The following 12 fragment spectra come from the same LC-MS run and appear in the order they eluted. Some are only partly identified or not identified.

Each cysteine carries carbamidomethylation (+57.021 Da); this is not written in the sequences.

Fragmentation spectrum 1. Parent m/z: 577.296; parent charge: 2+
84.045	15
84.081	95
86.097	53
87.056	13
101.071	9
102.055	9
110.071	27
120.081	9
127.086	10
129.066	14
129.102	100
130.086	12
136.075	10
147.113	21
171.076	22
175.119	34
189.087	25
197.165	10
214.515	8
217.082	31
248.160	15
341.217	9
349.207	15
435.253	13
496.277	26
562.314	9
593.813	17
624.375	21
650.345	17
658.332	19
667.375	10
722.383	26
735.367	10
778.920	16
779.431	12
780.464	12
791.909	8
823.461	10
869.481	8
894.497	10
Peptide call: TDNGVK[+43.0058]FTTK
ID confidence: probable
Theoretical neutral mass: 1152.5775 Da
Protein's organism: Dreissena polymorpha
Ion assignments:
84.045	15	n/a
84.081	95	immonium K-NH3
86.097	53	n/a
87.056	13	immonium N
101.071	9	n/a
102.055	9	n/a
110.071	27	n/a
120.081	9	immonium F
127.086	10	n/a
129.066	14	n/a
129.102	100	y1-H2O
130.086	12	y1-NH3
136.075	10	n/a
147.113	21	y1
171.076	22	n/a
175.119	34	n/a
189.087	25	a2
197.165	10	n/a
214.515	8	n/a
217.082	31	b2
248.160	15	y2
341.217	9	n/a
349.207	15	y3
435.253	13	n/a
496.277	26	y4
562.314	9	n/a
593.813	17	n/a
624.375	21	n/a
650.345	17	y5-NH3
658.332	19	n/a
667.375	10	y5
722.383	26	n/a
735.367	10	n/a
778.920	16	n/a
779.431	12	n/a
780.464	12	n/a
791.909	8	n/a
823.461	10	y7
869.481	8	n/a
894.497	10	n/a

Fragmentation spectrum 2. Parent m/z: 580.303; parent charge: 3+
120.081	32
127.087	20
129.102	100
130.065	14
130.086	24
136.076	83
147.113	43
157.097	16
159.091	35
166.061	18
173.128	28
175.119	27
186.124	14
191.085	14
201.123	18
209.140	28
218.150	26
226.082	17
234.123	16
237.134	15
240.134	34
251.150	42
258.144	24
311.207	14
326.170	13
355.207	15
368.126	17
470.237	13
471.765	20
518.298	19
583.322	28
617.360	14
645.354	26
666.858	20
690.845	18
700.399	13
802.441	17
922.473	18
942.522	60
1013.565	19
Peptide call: VGTVGYM[+15.9949]APEVVKNEK isolated at M+2
ID confidence: secure
Theoretical neutral mass: 1735.8815 Da
Protein's organism: Dreissena polymorpha
Ion assignments:
120.081	32	n/a
127.087	20	n/a
129.102	100	a2
130.065	14	n/a
130.086	24	y1-NH3
136.076	83	immonium Y
147.113	43	y1
157.097	16	b2
159.091	35	n/a
166.061	18	n/a
173.128	28	internal-TV-CO
175.119	27	n/a
186.124	14	n/a
191.085	14	n/a
201.123	18	internal-TV
209.140	28	n/a
218.150	26	n/a
226.082	17	n/a
234.123	16	n/a
237.134	15	n/a
240.134	34	b3-H2O
251.150	42	n/a
258.144	24	b3
311.207	14	n/a
326.170	13	internal-PEV
355.207	15	n/a
368.126	17	internal-GYM[+15.9949]
470.237	13	n/a
471.765	20	y8^2+
518.298	19	y4
583.322	28	n/a
617.360	14	y5
645.354	26	n/a
666.858	20	n/a
690.845	18	y12^2+
700.399	13	n/a
802.441	17	n/a
922.473	18	n/a
942.522	60	y8
1013.565	19	y9

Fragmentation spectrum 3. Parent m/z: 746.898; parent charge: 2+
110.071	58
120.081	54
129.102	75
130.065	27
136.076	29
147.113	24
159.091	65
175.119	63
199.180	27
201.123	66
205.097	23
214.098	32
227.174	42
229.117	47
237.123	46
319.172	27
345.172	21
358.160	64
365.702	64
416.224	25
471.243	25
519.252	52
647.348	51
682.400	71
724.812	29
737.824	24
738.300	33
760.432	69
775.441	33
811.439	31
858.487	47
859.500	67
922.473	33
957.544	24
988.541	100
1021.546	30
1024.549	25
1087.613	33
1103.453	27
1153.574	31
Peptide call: DIELVM[+15.9949]SQASVKR isolated at M+1
ID confidence: secure
Theoretical neutral mass: 1490.7763 Da
Ion assignments:
110.071	58	n/a
120.081	54	n/a
129.102	75	n/a
130.065	27	n/a
136.076	29	n/a
147.113	24	n/a
159.091	65	n/a
175.119	63	y1
199.180	27	n/a
201.123	66	a2
205.097	23	n/a
214.098	32	n/a
227.174	42	n/a
229.117	47	b2
237.123	46	n/a
319.172	27	n/a
345.172	21	n/a
358.160	64	b3
365.702	64	n/a
416.224	25	n/a
471.243	25	b4
519.252	52	n/a
647.348	51	n/a
682.400	71	n/a
724.812	29	n/a
737.824	24	n/a
738.300	33	n/a
760.432	69	n/a
775.441	33	y7
811.439	31	n/a
858.487	47	n/a
859.500	67	n/a
922.473	33	y8
957.544	24	y9-CH4SO
988.541	100	n/a
1021.546	30	y9
1024.549	25	n/a
1087.613	33	n/a
1103.453	27	n/a
1153.574	31	n/a

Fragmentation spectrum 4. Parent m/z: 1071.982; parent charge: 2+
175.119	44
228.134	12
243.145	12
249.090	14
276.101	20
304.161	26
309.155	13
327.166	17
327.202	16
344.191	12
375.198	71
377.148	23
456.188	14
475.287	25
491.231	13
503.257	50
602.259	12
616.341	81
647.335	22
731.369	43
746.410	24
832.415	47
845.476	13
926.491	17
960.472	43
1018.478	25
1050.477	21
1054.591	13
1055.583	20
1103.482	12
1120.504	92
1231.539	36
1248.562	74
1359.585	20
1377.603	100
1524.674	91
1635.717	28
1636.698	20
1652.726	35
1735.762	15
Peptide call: K[+43.0058]ATM[+15.9949]QFEQCQTDLQAER
ID confidence: favoured
Not ruled out: [+43.0058]-KATM[+15.9949]QFEQCQTDLQAER [outside chance]
Same sequence; the site is what is uncertain.
Protein's organism: Dreissena polymorpha
Ion assignments under the best match:
175.119	44	y1
228.134	12	n/a
243.145	12	b2
249.090	14	internal-TM[+15.9949]
276.101	20	internal-M[+15.9949]Q
304.161	26	y2
309.155	13	n/a
327.166	17	b3-NH3
327.202	16	n/a
344.191	12	b3
375.198	71	y3
377.148	23	internal-TM[+15.9949]Q
456.188	14	n/a
475.287	25	n/a
491.231	13	b4
503.257	50	y4
602.259	12	b5-NH3
616.341	81	y5
647.335	22	n/a
731.369	43	y6
746.410	24	n/a
832.415	47	y7
845.476	13	n/a
926.491	17	n/a
960.472	43	y8
1018.478	25	n/a
1050.477	21	n/a
1054.591	13	n/a
1055.583	20	n/a
1103.482	12	y9-NH3
1120.504	92	y9
1231.539	36	y10-NH3
1248.562	74	y10
1359.585	20	y11-H2O
1377.603	100	y11
1524.674	91	y12
1635.717	28	y13-NH3
1636.698	20	n/a
1652.726	35	y13
1735.762	15	y14-CH4SO

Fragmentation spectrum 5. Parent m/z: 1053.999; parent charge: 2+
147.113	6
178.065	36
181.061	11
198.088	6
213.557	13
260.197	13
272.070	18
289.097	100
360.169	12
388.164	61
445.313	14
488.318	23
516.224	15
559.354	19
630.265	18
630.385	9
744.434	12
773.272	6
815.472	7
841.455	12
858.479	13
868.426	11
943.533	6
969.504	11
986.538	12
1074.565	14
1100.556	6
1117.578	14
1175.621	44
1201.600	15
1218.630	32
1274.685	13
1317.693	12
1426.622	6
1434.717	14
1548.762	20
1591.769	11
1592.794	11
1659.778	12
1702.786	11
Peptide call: CQVQNCVTMQNNAAGK[+43.0058]LK
ID confidence: probable
Theoretical neutral mass: 2105.9769 Da
Protein's organism: Dreissena polymorpha
Ion assignments:
147.113	6	y1
178.065	36	n/a
181.061	11	n/a
198.088	6	n/a
213.557	13	n/a
260.197	13	y2
272.070	18	b2-NH3
289.097	100	b2
360.169	12	a3
388.164	61	b3
445.313	14	n/a
488.318	23	y4
516.224	15	b4
559.354	19	y5
630.265	18	b5
630.385	9	n/a
744.434	12	y7
773.272	6	b6-NH3
815.472	7	n/a
841.455	12	y8-NH3
858.479	13	y8
868.426	11	n/a
943.533	6	n/a
969.504	11	y9-NH3
986.538	12	y9
1074.565	14	n/a
1100.556	6	y10-NH3
1117.578	14	y10
1175.621	44	n/a
1201.600	15	y11-NH3
1218.630	32	y11
1274.685	13	n/a
1317.693	12	y12
1426.622	6	n/a
1434.717	14	n/a
1548.762	20	n/a
1591.769	11	y14
1592.794	11	n/a
1659.778	12	n/a
1702.786	11	y15-NH3

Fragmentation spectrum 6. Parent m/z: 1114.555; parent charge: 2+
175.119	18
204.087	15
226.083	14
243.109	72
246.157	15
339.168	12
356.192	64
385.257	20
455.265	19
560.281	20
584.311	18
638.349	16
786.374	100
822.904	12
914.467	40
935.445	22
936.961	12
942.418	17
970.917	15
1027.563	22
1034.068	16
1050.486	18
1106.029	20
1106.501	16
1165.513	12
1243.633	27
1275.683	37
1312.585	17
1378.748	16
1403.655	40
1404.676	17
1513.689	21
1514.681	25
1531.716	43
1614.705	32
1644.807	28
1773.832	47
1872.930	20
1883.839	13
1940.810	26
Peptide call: NQLVELQCSEIKPEANEAR
ID confidence: favoured
Ion assignments:
175.119	18	y1
204.087	15	n/a
226.083	14	b2-NH3
243.109	72	b2
246.157	15	y2
339.168	12	b3-NH3
356.192	64	b3
385.257	20	n/a
455.265	19	b4
560.281	20	y5
584.311	18	b5
638.349	16	n/a
786.374	100	y7
822.904	12	y14^2+
914.467	40	y8
935.445	22	n/a
936.961	12	y16^2+
942.418	17	n/a
970.917	15	n/a
1027.563	22	y9
1034.068	16	n/a
1050.486	18	n/a
1106.029	20	parent-NH3^2+
1106.501	16	n/a
1165.513	12	n/a
1243.633	27	y11
1275.683	37	n/a
1312.585	17	n/a
1378.748	16	n/a
1403.655	40	y12
1404.676	17	n/a
1513.689	21	y13-H2O
1514.681	25	y13-NH3
1531.716	43	y13
1614.705	32	n/a
1644.807	28	y14
1773.832	47	y15
1872.930	20	y16
1883.839	13	n/a
1940.810	26	n/a

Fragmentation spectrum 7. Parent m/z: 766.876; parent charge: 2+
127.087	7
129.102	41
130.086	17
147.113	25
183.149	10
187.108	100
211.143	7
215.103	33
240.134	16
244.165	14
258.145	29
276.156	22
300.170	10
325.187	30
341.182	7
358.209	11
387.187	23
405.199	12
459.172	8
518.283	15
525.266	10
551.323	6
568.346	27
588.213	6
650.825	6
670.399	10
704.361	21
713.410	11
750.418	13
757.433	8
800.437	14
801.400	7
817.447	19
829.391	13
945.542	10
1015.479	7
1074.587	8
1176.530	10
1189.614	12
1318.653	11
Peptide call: [+43.0058]-LTQLENSVEAEEK
ID confidence: outside chance
Ion assignments:
127.087	7	n/a
129.102	41	a1
130.086	17	y1-NH3
147.113	25	y1
183.149	10	n/a
187.108	100	n/a
211.143	7	n/a
215.103	33	n/a
240.134	16	b2-H2O
244.165	14	n/a
258.145	29	b2
276.156	22	y2
300.170	10	n/a
325.187	30	n/a
341.182	7	n/a
358.209	11	a3
387.187	23	y3-H2O
405.199	12	y3
459.172	8	internal-EAEE
518.283	15	n/a
525.266	10	n/a
551.323	6	n/a
568.346	27	n/a
588.213	6	n/a
650.825	6	n/a
670.399	10	n/a
704.361	21	n/a
713.410	11	n/a
750.418	13	n/a
757.433	8	n/a
800.437	14	n/a
801.400	7	n/a
817.447	19	n/a
829.391	13	n/a
945.542	10	n/a
1015.479	7	n/a
1074.587	8	n/a
1176.530	10	n/a
1189.614	12	n/a
1318.653	11	n/a

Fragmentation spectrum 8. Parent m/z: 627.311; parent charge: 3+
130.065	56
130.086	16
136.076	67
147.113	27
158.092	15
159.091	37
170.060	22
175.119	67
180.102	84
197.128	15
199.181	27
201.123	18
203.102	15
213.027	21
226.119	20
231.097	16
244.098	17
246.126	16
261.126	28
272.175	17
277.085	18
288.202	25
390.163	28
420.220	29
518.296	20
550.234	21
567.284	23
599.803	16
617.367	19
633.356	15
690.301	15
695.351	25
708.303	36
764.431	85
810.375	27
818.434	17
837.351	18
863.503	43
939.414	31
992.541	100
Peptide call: TK[+43.0058]QVEQALEDQFSTGR
ID confidence: outside chance
Not ruled out: [+43.0058]-TKQVEQALEDQFSTGR [outside chance]
Same sequence; the site is what is uncertain.
Ion assignments under the best match:
130.065	56	n/a
130.086	16	n/a
136.076	67	n/a
147.113	27	n/a
158.092	15	y1-NH3
159.091	37	n/a
170.060	22	n/a
175.119	67	y1
180.102	84	n/a
197.128	15	n/a
199.181	27	n/a
201.123	18	n/a
203.102	15	n/a
213.027	21	n/a
226.119	20	n/a
231.097	16	n/a
244.098	17	n/a
246.126	16	n/a
261.126	28	n/a
272.175	17	n/a
277.085	18	n/a
288.202	25	n/a
390.163	28	n/a
420.220	29	y4
518.296	20	n/a
550.234	21	n/a
567.284	23	y5
599.803	16	n/a
617.367	19	n/a
633.356	15	n/a
690.301	15	n/a
695.351	25	y6
708.303	36	n/a
764.431	85	n/a
810.375	27	y7
818.434	17	n/a
837.351	18	n/a
863.503	43	n/a
939.414	31	y8
992.541	100	n/a

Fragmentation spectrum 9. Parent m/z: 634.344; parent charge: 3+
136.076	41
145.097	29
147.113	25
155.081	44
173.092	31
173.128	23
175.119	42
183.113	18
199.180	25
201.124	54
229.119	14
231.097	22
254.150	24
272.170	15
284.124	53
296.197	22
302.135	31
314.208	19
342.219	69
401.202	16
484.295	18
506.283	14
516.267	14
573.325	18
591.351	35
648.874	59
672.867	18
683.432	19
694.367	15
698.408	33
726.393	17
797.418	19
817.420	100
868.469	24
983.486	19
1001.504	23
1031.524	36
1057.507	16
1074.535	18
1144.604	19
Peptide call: unknown

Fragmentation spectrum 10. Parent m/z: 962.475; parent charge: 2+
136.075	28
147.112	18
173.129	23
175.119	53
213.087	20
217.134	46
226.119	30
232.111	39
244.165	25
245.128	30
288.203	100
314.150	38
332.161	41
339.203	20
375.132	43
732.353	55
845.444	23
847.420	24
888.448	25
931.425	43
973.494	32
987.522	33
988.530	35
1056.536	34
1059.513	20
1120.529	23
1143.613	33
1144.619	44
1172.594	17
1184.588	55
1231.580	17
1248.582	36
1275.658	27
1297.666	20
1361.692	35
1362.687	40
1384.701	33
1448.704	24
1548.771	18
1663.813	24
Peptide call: ETPFSIQM[+15.9949]QIAEEDLR isolated at M+1
ID confidence: probable
Theoretical neutral mass: 1921.9091 Da
Protein's organism: Dreissena polymorpha
Ion assignments:
136.075	28	n/a
147.112	18	n/a
173.129	23	n/a
175.119	53	y1
213.087	20	b2-H2O
217.134	46	n/a
226.119	30	n/a
232.111	39	n/a
244.165	25	n/a
245.128	30	n/a
288.203	100	y2
314.150	38	internal-PFS-H2O
332.161	41	internal-PFS
339.203	20	n/a
375.132	43	n/a
732.353	55	y6
845.444	23	y7
847.420	24	n/a
888.448	25	n/a
931.425	43	n/a
973.494	32	y8
987.522	33	n/a
988.530	35	n/a
1056.536	34	y9-CH4SO
1059.513	20	n/a
1120.529	23	y9
1143.613	33	n/a
1144.619	44	n/a
1172.594	17	n/a
1184.588	55	y10-CH4SO
1231.580	17	n/a
1248.582	36	y10
1275.658	27	n/a
1297.666	20	y11-CH4SO
1361.692	35	n/a
1362.687	40	n/a
1384.701	33	y12-CH4SO
1448.704	24	y12
1548.771	18	n/a
1663.813	24	n/a

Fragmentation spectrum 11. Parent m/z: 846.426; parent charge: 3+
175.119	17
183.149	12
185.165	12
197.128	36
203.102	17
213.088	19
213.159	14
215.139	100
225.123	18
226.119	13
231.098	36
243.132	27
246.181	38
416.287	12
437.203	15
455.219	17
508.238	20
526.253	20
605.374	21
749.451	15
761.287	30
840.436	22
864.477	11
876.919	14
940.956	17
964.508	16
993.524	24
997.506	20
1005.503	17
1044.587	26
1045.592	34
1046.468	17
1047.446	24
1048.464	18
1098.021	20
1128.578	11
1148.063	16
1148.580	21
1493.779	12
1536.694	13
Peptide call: EIETAIKSETSGYLEDGYLAVVK plus a sodium ion in place of a proton (+21.982 Da), site not determined
ID confidence: uncertain
Ion assignments:
175.119	17	n/a
183.149	12	n/a
185.165	12	n/a
197.128	36	n/a
203.102	17	internal-ET-CO
213.088	19	internal-ET-H2O
213.159	14	n/a
215.139	100	a2
225.123	18	b2-H2O
226.119	13	n/a
231.098	36	internal-ET
243.132	27	b2
246.181	38	y2
416.287	12	y4
437.203	15	n/a
455.219	17	b4-H2O
508.238	20	n/a
526.253	20	b5-H2O
605.374	21	n/a
749.451	15	y7
761.287	30	n/a
840.436	22	parent-H2O^3+
864.477	11	y8
876.919	14	y16^2+
940.956	17	y17^2+
964.508	16	n/a
993.524	24	n/a
997.506	20	y18^2+
1005.503	17	n/a
1044.587	26	n/a
1045.592	34	n/a
1046.468	17	n/a
1047.446	24	n/a
1048.464	18	n/a
1098.021	20	n/a
1128.578	11	y10
1148.063	16	y21^2+
1148.580	21	n/a
1493.779	12	n/a
1536.694	13	n/a

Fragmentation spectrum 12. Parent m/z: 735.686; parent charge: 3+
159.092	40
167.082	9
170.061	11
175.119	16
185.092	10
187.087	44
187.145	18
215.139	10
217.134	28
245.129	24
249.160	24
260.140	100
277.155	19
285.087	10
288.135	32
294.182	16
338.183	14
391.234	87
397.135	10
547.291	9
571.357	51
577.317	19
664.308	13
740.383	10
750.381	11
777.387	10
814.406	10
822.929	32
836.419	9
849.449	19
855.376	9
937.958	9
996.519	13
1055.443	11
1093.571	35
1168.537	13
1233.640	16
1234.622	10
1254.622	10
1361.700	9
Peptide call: unidentified

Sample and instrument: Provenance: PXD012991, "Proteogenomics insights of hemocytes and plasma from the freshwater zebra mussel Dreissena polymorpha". Organism: Dreissena polymorpha. The protease used was trypsin. Recorded on Q Exactive.